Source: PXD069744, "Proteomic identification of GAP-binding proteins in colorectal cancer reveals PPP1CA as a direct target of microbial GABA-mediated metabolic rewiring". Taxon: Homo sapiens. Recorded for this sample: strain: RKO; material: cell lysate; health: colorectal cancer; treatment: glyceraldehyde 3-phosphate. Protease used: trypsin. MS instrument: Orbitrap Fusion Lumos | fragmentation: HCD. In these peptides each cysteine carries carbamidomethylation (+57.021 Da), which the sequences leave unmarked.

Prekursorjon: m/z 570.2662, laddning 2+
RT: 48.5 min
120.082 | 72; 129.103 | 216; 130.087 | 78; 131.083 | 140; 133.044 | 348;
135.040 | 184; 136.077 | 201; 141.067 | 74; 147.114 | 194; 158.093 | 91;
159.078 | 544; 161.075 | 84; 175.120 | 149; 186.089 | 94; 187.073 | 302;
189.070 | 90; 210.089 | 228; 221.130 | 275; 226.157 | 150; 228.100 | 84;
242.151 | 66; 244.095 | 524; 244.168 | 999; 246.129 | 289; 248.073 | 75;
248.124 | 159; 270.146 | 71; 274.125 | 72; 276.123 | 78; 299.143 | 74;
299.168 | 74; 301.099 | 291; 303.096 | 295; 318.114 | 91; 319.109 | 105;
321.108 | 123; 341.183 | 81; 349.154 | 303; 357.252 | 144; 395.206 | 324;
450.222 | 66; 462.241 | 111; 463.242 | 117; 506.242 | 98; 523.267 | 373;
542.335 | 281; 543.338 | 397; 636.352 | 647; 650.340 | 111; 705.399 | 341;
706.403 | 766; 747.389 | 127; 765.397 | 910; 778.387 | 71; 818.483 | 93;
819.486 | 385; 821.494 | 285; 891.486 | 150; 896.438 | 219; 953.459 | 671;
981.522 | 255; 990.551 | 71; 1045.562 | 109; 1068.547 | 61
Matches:
* DAGMQ[Deamidated]LQGYR	99%
PTMs: deamidation on Q5
Elemental formula: C47H74N14O17S
Mass error: +8.9 ppm
Explained intensity: 38%
Backbone bonds with an ion: 7 of 9
Protein's organism: Homo sapiens
Precursor neutral mass: 1138.518 Da
Residues whose order the peaks leave open: D1-A2, G8-Y9
Peak annotations:
136.08 immonium Y
158.09 y1-17
159.08 a2
175.12 y1
187.07 b2
244.10 b3
318.11 int(GMQ[Deamidated])
349.15 int(QGY)
395.21 y3
462.24 int(LQGY)
506.24 y4-17
523.27 y4
636.35 y5
765.40 y6
896.44 y7
953.46 y8